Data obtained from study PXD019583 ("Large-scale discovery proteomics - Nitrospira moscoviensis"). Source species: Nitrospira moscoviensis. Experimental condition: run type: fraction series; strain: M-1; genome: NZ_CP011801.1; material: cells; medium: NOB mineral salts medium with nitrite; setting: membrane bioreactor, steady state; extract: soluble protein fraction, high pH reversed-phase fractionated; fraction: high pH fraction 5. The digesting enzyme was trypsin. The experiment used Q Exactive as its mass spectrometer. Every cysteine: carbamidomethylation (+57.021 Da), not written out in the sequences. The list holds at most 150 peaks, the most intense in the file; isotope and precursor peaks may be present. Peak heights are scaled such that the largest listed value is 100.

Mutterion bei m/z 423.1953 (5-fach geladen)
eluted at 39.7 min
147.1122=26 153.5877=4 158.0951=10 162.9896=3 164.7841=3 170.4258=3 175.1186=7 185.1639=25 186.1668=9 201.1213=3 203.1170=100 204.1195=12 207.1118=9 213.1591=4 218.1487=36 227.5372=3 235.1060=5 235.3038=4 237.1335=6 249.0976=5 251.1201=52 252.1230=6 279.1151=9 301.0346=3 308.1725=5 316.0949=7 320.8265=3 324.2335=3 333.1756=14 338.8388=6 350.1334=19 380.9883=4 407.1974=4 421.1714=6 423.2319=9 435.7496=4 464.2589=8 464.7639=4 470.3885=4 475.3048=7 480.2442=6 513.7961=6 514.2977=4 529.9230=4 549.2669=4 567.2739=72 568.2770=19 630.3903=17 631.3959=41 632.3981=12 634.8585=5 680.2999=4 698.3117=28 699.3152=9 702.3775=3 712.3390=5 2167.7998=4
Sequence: [-17.0265]-QGM[+15.9949]M[+15.9949]DEHIEVGHRFPSVK (0.90)
Modifications: cyclisation to pyroglutamate on the N-terminus, oxidation on M3 and oxidation on M4; Chemical formula: C90H138N26O29S2; Calculated monoisotopic mass: 2110.9564 Da; Explained intensity: 9%; Backbone bonds with an ion: 6 of 17; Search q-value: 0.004; Protein match: Chlorite dismutase (cld2, A0A0K2GDB5); Residues: 158-175; Neutral mass: 2110.940 Da
Identified fragments: 147.11 -> y1, 464.26 -> y8++, 316.09 -> b3, 513.80 -> y9++, 634.86 -> y11++, 435.75 -> y7++, 464.76 -> y8++ M+1, 514.30 -> y9++ M+1